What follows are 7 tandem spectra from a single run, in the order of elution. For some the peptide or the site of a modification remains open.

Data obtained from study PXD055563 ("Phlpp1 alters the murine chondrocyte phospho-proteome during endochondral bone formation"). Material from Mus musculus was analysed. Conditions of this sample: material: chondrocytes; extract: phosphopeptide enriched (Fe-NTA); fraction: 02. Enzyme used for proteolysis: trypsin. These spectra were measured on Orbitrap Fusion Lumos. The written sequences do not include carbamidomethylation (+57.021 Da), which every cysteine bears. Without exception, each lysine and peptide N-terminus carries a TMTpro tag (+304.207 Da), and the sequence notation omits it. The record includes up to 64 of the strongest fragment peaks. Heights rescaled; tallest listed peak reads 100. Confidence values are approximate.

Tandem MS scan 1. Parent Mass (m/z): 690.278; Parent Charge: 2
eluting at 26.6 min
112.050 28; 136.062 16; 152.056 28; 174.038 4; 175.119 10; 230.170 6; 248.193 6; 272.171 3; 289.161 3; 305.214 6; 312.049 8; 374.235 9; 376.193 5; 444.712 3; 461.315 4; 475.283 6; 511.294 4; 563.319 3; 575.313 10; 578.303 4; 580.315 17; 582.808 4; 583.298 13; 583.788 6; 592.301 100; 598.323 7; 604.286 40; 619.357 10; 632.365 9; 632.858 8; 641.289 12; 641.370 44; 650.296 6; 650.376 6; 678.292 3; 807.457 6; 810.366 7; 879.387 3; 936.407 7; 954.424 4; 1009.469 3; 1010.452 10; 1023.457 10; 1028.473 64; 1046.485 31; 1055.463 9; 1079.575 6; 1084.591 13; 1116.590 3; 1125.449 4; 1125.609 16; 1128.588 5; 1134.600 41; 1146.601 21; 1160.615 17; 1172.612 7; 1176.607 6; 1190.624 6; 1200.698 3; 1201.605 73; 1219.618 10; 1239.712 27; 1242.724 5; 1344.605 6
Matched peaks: 175.119 -> y1 +R | 289.161 -> y2 +N | 376.193 -> y3 +S | 604.286 -> y5 +PM | 810.366 -> y7-H3PO4 | 511.294 -> b2-H3PO4 | 678.292 -> b3-H3PO4 | 641.289 -> parent-H3PO4 2+ | 305.214 -> whole tag
Rank 1: S[+79.9663]HS[+79.9663]PMSNR - probable, 90%
Elemental formula: C43[13C]7H85N15[15N]2O22P2S; Monoisotopic mass: 1378.5427 Da; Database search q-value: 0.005

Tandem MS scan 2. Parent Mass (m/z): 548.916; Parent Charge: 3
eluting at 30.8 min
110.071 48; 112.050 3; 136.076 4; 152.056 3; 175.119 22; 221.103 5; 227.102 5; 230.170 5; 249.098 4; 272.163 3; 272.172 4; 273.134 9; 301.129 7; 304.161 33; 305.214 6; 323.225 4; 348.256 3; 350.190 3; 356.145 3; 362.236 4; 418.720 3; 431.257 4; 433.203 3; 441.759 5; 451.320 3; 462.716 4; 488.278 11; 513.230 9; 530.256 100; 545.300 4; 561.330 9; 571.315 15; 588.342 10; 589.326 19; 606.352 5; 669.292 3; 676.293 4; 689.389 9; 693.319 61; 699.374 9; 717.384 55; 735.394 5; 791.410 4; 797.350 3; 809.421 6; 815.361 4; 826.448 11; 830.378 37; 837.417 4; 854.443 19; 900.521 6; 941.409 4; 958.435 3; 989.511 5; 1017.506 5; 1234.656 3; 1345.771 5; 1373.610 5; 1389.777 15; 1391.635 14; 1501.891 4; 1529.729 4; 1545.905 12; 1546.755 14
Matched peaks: 175.119 -> y1 +R | 304.161 -> y2 +E | 433.203 -> y3 +E | 530.256 -> y4 +P | 693.319 -> y5 +Y | 830.378 -> y6 +H | 958.435 -> y7 +Q | 362.236 -> b1 +G | 815.361 -> b5 | 513.230 -> y4-NH3 | 676.293 -> y5-NH3 | 941.409 -> y7-NH3 | 431.257 -> b2-H3PO4 | 488.278 -> b3-H3PO4 | 589.326 -> b4-H3PO4 | 669.292 -> b4-H2O | 717.384 -> b5-H3PO4 | 797.350 -> b5-H2O | 854.443 -> b6-H3PO4 | 1017.506 -> b7-H3PO4 | 227.102 -> int. PE | 273.134 -> int. HY-CO | 301.129 -> int. HY | 356.145 -> int. PEE | 110.071 -> imm. H | 136.076 -> imm. Y | 305.214 -> whole tag
Rank 1: GS[+79.9663]GTQHYPEER - secure, 99%
Elemental formula: C60[13C]7H103N18[15N]2O26P; Monoisotopic mass: 1643.7266 Da; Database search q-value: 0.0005

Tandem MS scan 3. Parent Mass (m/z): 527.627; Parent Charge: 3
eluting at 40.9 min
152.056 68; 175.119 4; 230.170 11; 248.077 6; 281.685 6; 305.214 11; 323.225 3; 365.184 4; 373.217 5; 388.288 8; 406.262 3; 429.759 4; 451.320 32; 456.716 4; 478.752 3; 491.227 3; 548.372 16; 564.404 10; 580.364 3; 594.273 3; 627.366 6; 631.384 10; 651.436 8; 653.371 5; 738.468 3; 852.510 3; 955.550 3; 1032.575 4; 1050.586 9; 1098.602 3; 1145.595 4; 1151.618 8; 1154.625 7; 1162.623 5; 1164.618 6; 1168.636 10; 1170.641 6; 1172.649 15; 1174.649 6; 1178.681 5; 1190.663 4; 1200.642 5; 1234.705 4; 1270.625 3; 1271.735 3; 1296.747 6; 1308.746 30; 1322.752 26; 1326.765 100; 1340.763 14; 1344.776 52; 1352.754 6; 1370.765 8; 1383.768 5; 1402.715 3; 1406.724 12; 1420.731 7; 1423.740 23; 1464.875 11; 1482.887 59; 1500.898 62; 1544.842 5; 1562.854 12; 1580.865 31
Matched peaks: 451.320 -> y1 +K | 564.404 -> y2 +L | 651.436 -> y3 +S | 738.468 -> y4 +S | 852.510 -> y5 +N | 406.262 -> b1 +T | 281.685 -> b2 2+ +R | 365.184 -> b3 2+ +S[+79.9663] | 631.384 -> b3-H3PO4 | 373.217 -> b4-H3PO4 2+ | 456.716 -> b5-H2O 2+ | 1032.575 -> b7-H3PO4 | 1580.865 -> parent | 305.214 -> whole tag
Rank 1: TRS[+79.9663]NSSLK - probable, 90%
Elemental formula: C51[13C]14H116N15[15N]4O23P; Monoisotopic mass: 1579.8580 Da; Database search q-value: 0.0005

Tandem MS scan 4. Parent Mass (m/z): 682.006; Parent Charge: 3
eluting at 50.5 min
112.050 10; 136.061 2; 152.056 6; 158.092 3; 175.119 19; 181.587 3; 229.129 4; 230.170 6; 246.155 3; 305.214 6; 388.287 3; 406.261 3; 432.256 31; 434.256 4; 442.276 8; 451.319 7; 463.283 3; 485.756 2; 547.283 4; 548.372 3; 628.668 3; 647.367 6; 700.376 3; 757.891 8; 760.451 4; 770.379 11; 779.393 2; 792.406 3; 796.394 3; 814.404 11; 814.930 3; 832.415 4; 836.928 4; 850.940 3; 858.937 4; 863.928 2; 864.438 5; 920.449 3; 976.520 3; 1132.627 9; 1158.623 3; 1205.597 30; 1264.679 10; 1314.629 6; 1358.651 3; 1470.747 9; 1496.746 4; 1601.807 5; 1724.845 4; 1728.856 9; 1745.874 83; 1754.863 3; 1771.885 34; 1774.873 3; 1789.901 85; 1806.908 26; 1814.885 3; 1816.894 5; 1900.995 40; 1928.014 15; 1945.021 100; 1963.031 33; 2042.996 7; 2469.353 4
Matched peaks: 175.119 -> y1 +R | 246.155 -> y2 +A | 432.256 -> y4 +SV | 547.283 -> y5 +D | 406.261 -> b1 +T | 463.283 -> b2 +G | 647.367 -> b4 +PS | 760.451 -> b5 +L | 976.520 -> b7 +SE | 1132.627 -> b8 +R | 158.092 -> y1-NH3 | 229.129 -> y2-NH3 | 814.404 -> y8-H3PO4 | 485.756 -> y9-H3PO4 2+ | 700.376 -> b11-H3PO4 2+ | 757.891 -> b12-H3PO4 2+ | 1601.807 -> b13-H3PO4 | 850.940 -> b14-H3PO4 2+ | 305.214 -> whole tag
Rank 1: TGPSLSERPTS[+79.9663]DSVAR - favoured, 65%; alternatively TGPSLSERPT[+79.9663]SDSVAR - outside chance, 30%
The doubt is over which residue is modified.

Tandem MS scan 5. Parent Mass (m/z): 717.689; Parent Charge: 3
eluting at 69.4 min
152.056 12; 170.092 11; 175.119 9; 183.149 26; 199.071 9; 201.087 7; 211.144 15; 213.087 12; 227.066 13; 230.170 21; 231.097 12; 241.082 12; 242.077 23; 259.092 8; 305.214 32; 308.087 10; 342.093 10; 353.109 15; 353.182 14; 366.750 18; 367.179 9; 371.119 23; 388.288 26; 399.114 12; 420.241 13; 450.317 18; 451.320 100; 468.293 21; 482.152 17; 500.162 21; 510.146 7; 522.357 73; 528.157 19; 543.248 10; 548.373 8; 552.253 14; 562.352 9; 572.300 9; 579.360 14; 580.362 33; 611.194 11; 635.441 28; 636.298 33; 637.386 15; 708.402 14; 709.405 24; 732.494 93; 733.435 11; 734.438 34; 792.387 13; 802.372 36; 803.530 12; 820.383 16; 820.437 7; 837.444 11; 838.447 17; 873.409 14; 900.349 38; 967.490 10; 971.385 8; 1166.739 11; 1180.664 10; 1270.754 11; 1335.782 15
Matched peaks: 451.320 -> y1 +K | 522.357 -> y2 +A | 635.441 -> y3 +L | 732.494 -> y4 +P | 366.750 -> y4 2+ | 803.530 -> y5 +A | 420.241 -> b1 +D | 636.298 -> b3-H3PO4 | 820.383 -> b5-H3PO4 | 900.349 -> b5-H2O | 971.385 -> b6-H2O | 305.214 -> whole tag
Rank 1: DM[+15.9949]S[+79.9663]PSAETEAPLAK - secure, 99%
Elemental formula: C76[13C]14H150N17[15N]4O34PS; Monoisotopic mass: 2150.0463 Da; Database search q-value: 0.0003

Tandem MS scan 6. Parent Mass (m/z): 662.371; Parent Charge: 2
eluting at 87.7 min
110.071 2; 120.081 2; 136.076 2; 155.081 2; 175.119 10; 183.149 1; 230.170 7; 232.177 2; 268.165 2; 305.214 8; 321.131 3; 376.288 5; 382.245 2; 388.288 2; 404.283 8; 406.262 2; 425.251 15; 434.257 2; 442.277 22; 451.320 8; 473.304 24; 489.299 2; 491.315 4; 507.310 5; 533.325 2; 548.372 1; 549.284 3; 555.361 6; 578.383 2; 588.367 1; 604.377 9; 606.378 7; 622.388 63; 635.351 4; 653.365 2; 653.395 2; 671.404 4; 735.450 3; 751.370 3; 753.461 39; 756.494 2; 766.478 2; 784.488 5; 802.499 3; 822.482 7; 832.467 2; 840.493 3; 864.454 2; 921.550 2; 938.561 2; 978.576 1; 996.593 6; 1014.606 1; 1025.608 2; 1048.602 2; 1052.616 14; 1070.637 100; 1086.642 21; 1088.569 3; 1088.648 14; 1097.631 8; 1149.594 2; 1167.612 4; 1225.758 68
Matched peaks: 175.119 -> y1 +R | 442.277 -> y4 +PGL | 555.361 -> y5 +L | 753.461 -> y7 +PT | 404.283 -> b1 +V | 425.251 -> y4-NH3 | 735.450 -> y7-H2O | 822.482 -> y8-H3PO4 | 473.304 -> b2-H3PO4 | 671.404 -> b4-H3PO4 | 751.370 -> b4-H2O | 784.488 -> b5-H3PO4 | 864.454 -> b5-H2O | 938.561 -> b7-H3PO4 | 376.288 -> a1 | 653.365 -> parent-H2O 2+ | 268.165 -> int. LPG | 305.214 -> whole tag
Rank 1: VS[+79.9663]PTLPGLR - secure, 98%
Elemental formula: C50[13C]7H100N13[15N]2O18P; Monoisotopic mass: 1322.7284 Da; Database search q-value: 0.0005

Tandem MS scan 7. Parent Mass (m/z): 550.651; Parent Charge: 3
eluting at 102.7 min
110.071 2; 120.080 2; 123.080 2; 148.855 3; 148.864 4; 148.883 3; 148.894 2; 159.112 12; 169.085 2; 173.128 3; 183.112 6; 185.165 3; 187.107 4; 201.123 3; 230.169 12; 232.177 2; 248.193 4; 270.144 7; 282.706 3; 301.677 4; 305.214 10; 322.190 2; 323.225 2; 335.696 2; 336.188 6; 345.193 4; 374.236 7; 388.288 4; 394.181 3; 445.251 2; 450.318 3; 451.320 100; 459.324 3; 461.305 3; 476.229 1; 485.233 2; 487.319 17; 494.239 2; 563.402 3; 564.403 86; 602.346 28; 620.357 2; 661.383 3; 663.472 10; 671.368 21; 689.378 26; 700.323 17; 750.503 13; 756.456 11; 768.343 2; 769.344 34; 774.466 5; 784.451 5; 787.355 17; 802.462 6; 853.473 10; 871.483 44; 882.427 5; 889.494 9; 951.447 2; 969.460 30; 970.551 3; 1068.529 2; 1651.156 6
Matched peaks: 451.320 -> y1 +K | 564.403 -> y2 +L | 282.706 -> y2 2+ | 663.472 -> y3 +V | 750.503 -> y4 +S | 700.323 -> b3 +S[+79.9663]ID | 787.355 -> b4 +S | 487.319 -> b2-H3PO4 | 602.346 -> b3-H3PO4 | 689.378 -> b4-H3PO4 | 769.344 -> b4-H2O | 802.462 -> b5-H3PO4 | 882.427 -> b5-H2O | 889.494 -> b6-H3PO4 | 969.460 -> b6-H2O | 1068.529 -> b7-H2O | 159.112 -> int. SV-CO | 173.128 -> int. SL-CO | 183.112 -> int. SL-H2O | 187.107 -> int. SV | 201.123 -> int. SL | 305.214 -> whole tag
Rank 1: S[+79.9663]IDSLSVLK - secure, 99%
Elemental formula: C58[13C]14H127N12[15N]4O24P; Monoisotopic mass: 1648.9298 Da; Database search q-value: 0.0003